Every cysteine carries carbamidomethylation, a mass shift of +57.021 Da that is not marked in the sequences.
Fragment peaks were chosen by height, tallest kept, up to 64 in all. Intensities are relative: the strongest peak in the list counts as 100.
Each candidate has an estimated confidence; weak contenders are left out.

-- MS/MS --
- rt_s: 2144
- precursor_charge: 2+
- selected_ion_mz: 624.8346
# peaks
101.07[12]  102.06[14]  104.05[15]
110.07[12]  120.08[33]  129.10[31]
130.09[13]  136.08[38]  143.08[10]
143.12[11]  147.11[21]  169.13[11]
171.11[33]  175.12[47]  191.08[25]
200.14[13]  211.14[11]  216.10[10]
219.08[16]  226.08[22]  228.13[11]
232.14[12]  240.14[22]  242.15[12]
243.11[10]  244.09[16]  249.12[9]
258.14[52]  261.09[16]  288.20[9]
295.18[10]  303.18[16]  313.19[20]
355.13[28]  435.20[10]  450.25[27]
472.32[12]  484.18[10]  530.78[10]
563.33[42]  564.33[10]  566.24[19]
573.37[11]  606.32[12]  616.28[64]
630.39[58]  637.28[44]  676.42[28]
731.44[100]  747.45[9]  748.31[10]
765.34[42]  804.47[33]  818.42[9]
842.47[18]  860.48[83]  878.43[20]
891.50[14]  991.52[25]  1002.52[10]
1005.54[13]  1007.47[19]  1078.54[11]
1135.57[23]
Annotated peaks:
731.44 → y(7)
860.48 → y(8)
630.39 → y(6)
258.14 → b(3)
175.12 → y(1)
171.11 → b(2)
991.52 → y(9)
1135.57 → y(11)
240.14 → b(3)-H2O
842.47 → y(8)-H2O
104.05 → imm. M
102.06 → imm. E
472.32 → y(4)
573.37 → y(5)
143.12 → a(2)
1078.54 → y(10)
530.78 → y(10)-H2O(2+)
288.20 → y(2)
Best match: LGSMETGTALIR, probability 99%
Formula: C52H93N15O18S | Monoisotopic mass: 1247.6544 Da | Precursor mass error: +0.2 ppm | Source protein: Tripeptidyl-peptidase 2 (PSYICH_LOCUS4448, A0A9P0CNZ8) | Protein's organism: Psylliodes chrysocephalus | Measured neutral mass: 1247.655 Da | Order not fixed by the main ion series: A9-L10

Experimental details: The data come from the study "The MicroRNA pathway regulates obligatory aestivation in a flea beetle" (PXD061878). Taxonomy: Psylliodes chrysocephalus. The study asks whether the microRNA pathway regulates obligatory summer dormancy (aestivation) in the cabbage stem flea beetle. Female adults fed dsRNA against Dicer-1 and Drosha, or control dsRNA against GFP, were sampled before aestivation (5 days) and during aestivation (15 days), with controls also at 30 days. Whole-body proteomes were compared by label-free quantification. Experimental condition: material: whole body, adult females (pool of 4). The peptides result from digestion with trypsin. Fragmentation was carried out by HCD, with Q Exactive as the instrument.